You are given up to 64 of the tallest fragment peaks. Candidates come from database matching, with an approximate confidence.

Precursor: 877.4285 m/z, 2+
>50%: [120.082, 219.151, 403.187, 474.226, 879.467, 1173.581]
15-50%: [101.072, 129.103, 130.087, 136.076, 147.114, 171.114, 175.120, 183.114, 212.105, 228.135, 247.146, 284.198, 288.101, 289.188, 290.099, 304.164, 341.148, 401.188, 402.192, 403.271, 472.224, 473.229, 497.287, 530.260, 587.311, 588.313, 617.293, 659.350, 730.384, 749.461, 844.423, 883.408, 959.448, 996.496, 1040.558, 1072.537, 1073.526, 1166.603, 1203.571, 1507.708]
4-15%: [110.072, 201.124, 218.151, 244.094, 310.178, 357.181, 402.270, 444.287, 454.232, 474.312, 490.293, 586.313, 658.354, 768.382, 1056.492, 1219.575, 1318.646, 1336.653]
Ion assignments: 175.120 [y1] | 530.260 [y4] | 617.293 [y5] | 730.384 [y6] | 844.423 [y7] | 959.448 [y8] | 1072.537 [y9] | 1173.581 [y10] | 1336.653 [y11] | 1507.708 [y13] | 247.146 [b2] | 304.164 [b3] | 1318.646 [y11-H2O] | 401.188 [b4-NH3] | 219.151 [a2] | 120.082 [immonium F] | 136.076 [immonium Y]
Putative IDs:
1. FVGNYTLDNLSPEER	99%
Chemical formula: C77H116N20O27; Theoretical neutral mass: 1752.8319 Da; Matched intensity: 34%; Bonds covered: 11 of 14; Neutral mass: 1752.842 Da
Likely co-fragmented peptide: LNEETGIIDYDTLEK, charge 2, m/z 876.93; its peaks: 147.114 [y1] | 228.135 [b2] | 357.181 [b3] | 490.293 [y4] | 768.382 [y6] | 883.408 [y7] | 996.496 [y8] | 1166.603 [y10]

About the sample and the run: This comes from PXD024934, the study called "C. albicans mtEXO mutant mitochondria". In terms of species, the sample is from Candida albicans. Sample details: material: isolated mitochondria; extract: FASP trypsin digest. Digestion enzyme: trypsin. Setup: LTQ Orbitrap Elite, HCD.